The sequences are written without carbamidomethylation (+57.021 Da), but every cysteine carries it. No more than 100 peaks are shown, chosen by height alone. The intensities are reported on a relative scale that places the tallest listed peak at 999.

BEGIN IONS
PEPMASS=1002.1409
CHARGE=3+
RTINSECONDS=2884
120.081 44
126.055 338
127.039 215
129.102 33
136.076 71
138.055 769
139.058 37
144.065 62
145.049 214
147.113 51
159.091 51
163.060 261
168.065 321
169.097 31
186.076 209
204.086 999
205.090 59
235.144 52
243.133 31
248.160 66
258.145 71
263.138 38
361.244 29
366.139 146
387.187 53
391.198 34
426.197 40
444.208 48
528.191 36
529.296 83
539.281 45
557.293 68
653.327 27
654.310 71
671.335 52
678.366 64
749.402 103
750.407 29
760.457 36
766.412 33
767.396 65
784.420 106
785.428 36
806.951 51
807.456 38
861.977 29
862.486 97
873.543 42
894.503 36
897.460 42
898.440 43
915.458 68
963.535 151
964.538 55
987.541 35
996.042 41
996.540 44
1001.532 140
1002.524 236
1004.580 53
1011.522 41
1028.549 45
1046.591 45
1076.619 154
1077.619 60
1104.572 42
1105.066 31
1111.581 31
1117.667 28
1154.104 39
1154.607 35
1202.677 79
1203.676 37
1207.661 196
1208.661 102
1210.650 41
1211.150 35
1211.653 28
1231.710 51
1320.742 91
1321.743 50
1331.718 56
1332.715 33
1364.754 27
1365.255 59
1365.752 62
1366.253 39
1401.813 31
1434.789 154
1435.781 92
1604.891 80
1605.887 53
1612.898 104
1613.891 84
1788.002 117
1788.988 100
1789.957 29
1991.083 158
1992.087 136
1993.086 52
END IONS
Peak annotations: 147.113 (y1 +K), 248.160 (y2 +T), 361.244 (y3 +I), 760.457 (y7), 873.543 (y8 +L), 1004.580 (y9 +M), 1117.667 (y10 +L), 1231.710 (y11 +N), 1401.813 (y13 +GL), 258.145 (b3 +SGL), 387.187 (b4 +E), 444.208 (b5 +G), 557.293 (b6 +L), 671.335 (b7 +N), 784.420 (b8 +L), 915.458 (b9 +M), 1028.549 (b10 +L), 129.102 (y1-H2O), 529.296 (y5-NH3), 426.197 (b5-H2O), 539.281 (b6-H2O), 653.327 (b7-H2O), 654.310 (b7-NH3), 766.412 (b8-H2O), 767.396 (b8-NH3), 898.440 (b9-NH3), 1011.522 (b10-NH3), 1111.581 (b11-H2O), 138.055 (oxonium HexNAc fragment), 144.065 (oxonium HexNAc fragment), 168.065 (oxonium HexNAc-2H2O), 186.076 (oxonium HexNAc-H2O), 204.086 (oxonium HexNAc), 366.139 (oxonium HexHexNAc), 528.191 (oxonium Hex2HexNAc), 894.503 (Y0++), 996.042 (Y1++), 1788.002 (Y0), 1991.083 (Y1), 243.133 (internal LE), 139.058 (oxonium HexNAc fragment iso1), 205.090 (oxonium HexNAc iso1), 785.428 (b8 iso1), 996.540 (Y1++ iso1), 1992.087 (Y1 iso1), 1993.086 (Y1 iso2)
Peptide call: SGLEGLNLMLTLAN(HexNAc2Hex5)ITK 90%
Formula: C124H214N22O60S | Monoisotopic mass: 3003.4091 Da | Precursor error: -2.7 ppm | Matched intensity: 51%

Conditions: The digesting enzyme was trypsin. Instrument: Q Exactive HF (fragmentation by HCD).